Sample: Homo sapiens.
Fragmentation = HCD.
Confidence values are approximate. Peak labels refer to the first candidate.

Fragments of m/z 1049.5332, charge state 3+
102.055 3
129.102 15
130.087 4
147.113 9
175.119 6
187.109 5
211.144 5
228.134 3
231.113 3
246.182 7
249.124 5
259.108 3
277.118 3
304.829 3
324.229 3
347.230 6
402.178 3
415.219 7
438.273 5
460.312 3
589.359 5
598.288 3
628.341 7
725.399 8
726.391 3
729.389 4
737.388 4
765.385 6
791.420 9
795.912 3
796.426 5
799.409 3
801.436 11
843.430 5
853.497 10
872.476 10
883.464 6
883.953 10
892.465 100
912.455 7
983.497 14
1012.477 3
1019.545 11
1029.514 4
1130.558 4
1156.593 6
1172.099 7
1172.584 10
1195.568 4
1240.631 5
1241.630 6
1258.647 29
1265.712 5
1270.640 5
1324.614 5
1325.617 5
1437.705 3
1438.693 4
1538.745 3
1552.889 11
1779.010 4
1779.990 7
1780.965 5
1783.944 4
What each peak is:
* 147.113 = y_1 +K
* 246.182 = y_2 +V
* 347.230 = y_3 +T
* 460.312 = y_4 +L
* 589.359 = y_5 +E
* 801.436 = y_7 +PD
* 872.476 = y_8 +A
* 1019.545 = y_9 +F
* 1156.593 = y_10 +H
* 1270.640 = y_11 +N
* 799.409 = y_14(2+) +LDV
* 1783.944 = y_16 +VS
* 892.465 = y_16(2+)
* 129.102 = y_1-H2O
* 130.087 = y_1-NH3
* 883.464 = y_16-H2O(2+)
* 883.953 = y_16-NH3(2+)
* 187.109 = int VS
* 415.219 = int VSLD
* 102.055 = imm E
Best match: (ac)-EIRHTADRWRVSLDVNHFAPDELTVK
Assignment confidence: 0.90
Share of listed intensity explained: 48%
Protein's organism: Homo sapiens
Precursor neutral mass: 3145.578 Da
Stretches of unproven order: E1-R10, V11-S12, L13-V15, P20-D21